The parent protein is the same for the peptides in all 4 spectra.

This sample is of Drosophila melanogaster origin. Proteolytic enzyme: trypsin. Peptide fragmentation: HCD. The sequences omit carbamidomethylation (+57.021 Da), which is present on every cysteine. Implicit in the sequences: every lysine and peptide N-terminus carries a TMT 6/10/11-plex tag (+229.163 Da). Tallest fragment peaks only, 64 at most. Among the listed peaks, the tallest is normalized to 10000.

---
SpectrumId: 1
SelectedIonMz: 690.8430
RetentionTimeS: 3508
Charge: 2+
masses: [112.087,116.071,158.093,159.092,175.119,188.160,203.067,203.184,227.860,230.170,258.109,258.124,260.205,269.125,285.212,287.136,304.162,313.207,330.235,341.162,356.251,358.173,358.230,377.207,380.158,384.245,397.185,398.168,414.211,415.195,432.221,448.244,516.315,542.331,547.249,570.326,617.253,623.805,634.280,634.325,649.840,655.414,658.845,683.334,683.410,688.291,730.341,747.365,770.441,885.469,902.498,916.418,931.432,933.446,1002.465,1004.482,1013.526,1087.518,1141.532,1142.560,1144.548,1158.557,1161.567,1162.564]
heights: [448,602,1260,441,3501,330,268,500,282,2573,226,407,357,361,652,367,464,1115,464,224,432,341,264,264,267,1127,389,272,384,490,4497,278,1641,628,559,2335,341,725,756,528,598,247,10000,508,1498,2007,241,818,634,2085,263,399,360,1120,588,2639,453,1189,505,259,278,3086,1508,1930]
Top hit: M[Oxidation]AWLSDQER - 0.99
Ion assignments:
- R-NH3 immonium, 112.087
- y1-NH3, 158.093
- W immonium, 159.092
- y1, 175.119
- whole tag, 230.170
- y2-NH3, 287.136
- y2, 304.162
- b1, 377.207
- b2-CH4SO, 384.245
- y3-H2O, 414.211
- y3-NH3, 415.195
- y3, 432.221
- b2, 448.244
- y4, 547.249
- b3-CH4SO, 570.326
- y5-NH3, 617.253
- y5, 634.280
- b3, 634.325
- p-CH4SO++, 658.845
- b4-CH4SO, 683.410
- y6-NH3, 730.341
- y6, 747.365
- b5-CH4SO, 770.441
- b6-CH4SO, 885.469
- y7-NH3, 916.418
- y7, 933.446
- y8, 1004.482
- b7-CH4SO, 1013.526

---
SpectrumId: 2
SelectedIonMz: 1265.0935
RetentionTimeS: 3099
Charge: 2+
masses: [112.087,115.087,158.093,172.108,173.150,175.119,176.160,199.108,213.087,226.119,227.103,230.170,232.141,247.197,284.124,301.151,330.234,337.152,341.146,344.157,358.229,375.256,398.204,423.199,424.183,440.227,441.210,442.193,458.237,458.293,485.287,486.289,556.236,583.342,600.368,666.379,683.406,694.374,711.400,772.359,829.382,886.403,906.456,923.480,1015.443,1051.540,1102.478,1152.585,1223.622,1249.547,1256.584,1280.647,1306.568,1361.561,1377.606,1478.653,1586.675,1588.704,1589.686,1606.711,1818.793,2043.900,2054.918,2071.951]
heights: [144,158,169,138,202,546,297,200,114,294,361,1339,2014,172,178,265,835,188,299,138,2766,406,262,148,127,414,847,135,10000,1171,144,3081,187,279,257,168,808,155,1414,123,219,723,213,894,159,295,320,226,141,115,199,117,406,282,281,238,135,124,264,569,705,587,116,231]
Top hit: QQPQPDQTAGFSEGGGAADPEGR - 0.99
Ion assignments:
- R-NH3 immonium, 112.087
- y1-NH3, 158.093
- y1, 175.119
- internal-PE-CO, 199.108
- internal-PD, 213.087
- internal-QP, 226.119
- internal-PE, 227.103
- whole tag, 230.170
- y2, 232.141
- internal-ADP, 284.124
- internal-QTA, 301.151
- a1, 330.234
- internal-QPD, 341.146
- y3-NH3, 344.157
- b1, 358.229
- y4-H2O, 440.227
- y4-NH3, 441.210
- internal-PDQT, 442.193
- y4, 458.237
- a2, 458.293
- b2, 486.289
- y5-NH3, 556.236
- b3, 583.342
- a4, 683.406
- b4-NH3, 694.374
- b4, 711.400
- y8, 772.359
- y9, 829.382
- y10, 886.403
- b6-NH3, 906.456
- b6, 923.480
- y11, 1015.443
- b7, 1051.540
- y12, 1102.478
- b8, 1152.585
- b9, 1223.622
- y13, 1249.547
- p-NH3++, 1256.584
- b10, 1280.647
- y14, 1306.568
- y15, 1377.606
- y16, 1478.653
- y17-H2O, 1588.704
- y17-NH3, 1589.686
- y17, 1606.711
- y19, 1818.793
- y21, 2043.900
- b19-NH3, 2054.918
- b19, 2071.951

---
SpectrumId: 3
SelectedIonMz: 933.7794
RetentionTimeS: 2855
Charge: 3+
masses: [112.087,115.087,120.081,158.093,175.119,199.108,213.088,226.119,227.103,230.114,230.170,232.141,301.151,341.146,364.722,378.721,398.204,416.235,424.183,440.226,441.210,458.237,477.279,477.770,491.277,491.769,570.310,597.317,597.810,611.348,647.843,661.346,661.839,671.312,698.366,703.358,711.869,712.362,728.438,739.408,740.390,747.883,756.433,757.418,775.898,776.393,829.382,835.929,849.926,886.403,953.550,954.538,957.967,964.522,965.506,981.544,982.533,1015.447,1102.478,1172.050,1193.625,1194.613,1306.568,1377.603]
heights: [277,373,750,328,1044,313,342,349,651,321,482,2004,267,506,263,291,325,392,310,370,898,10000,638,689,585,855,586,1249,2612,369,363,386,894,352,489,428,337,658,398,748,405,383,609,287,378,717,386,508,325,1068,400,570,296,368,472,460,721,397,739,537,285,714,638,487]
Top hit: NRQQPQPDQTAGFSEGGGAADPEGR - 0.99
Ion assignments:
- R-NH3 immonium, 112.087
- F immonium, 120.081
- y1-NH3, 158.093
- y1, 175.119
- internal-PE-CO, 199.108
- internal-PD, 213.088
- internal-QP, 226.119
- internal-PE, 227.103
- internal-QT, 230.114
- whole tag, 230.170
- y2, 232.141
- internal-QTA, 301.151
- internal-QPD, 341.146
- b4++, 378.721
- y4-H2O, 440.226
- y4-NH3, 441.210
- y4, 458.237
- b6++, 491.277
- b8++, 597.317
- b3-NH3, 611.348
- b9++, 661.346
- b10-NH3++, 703.358
- b10++, 711.869
- a4, 728.438
- b4-NH3, 739.408
- b4, 756.433
- b12++, 775.898
- y9, 829.382
- y10, 886.403
- a6, 953.550
- b6-NH3, 964.522
- b6, 981.544
- y11, 1015.447
- y12, 1102.478
- b8, 1193.625
- y14, 1306.568
- y15, 1377.603

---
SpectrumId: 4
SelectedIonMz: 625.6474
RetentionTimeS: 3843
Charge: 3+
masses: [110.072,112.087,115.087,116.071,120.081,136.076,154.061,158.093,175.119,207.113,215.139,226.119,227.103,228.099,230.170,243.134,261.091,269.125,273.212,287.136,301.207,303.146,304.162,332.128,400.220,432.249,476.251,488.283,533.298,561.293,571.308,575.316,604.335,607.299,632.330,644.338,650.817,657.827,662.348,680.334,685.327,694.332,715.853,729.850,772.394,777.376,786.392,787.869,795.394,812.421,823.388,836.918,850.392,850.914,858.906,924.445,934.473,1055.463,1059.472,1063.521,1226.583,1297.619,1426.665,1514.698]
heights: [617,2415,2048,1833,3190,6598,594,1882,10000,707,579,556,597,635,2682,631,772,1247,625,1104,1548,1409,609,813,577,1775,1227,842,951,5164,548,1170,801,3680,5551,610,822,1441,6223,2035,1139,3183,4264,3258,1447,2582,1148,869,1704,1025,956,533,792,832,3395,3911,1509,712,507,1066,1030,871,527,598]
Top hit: AMEAYRFDSSALER - 0.99
Ion assignments:
- R-NH3 immonium, 112.087
- F immonium, 120.081
- Y immonium, 136.076
- y1-NH3, 158.093
- y1, 175.119
- internal-LE-CO, 215.139
- whole tag, 230.170
- internal-LE, 243.134
- internal-ME, 261.091
- a1, 273.212
- y2-NH3, 287.136
- b1, 301.207
- y2, 304.162
- internal-MEA, 332.128
- y3-NH3, 400.220
- b2, 432.249
- b6++, 476.251
- y4, 488.283
- a3, 533.298
- b3, 561.293
- y5, 575.316
- a4, 604.335
- b8++, 607.299
- b4, 632.330
- y6-H2O, 644.338
- b9++, 650.817
- y11++, 657.827
- y6, 662.348
- b10-H2O++, 685.327
- b10++, 694.332
- b11++, 729.850
- y7, 777.376
- b12++, 786.392
- y13++, 787.869
- b5, 795.394
- b13++, 850.914
- y8, 924.445
- b6-NH3, 934.473
- y9-NH3, 1063.521
- y10-NH3, 1226.583
- y11-NH3, 1297.619
- y12-NH3, 1426.665

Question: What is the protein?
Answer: ATPase family AAA domain-containing protein 3A homolog (bor, Q9VEX6).

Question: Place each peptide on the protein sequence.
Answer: NRQQPQPDQTAGFSEGGGAADPEGR (8-32), QQPQPDQTAGFSEGGGAADPEGR (10-32), AMEAYRFDSSALER (50-63), MAWLSDQER (575-583).

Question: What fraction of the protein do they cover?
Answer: The peptides include 48 of the 604 residues of the protein (8%).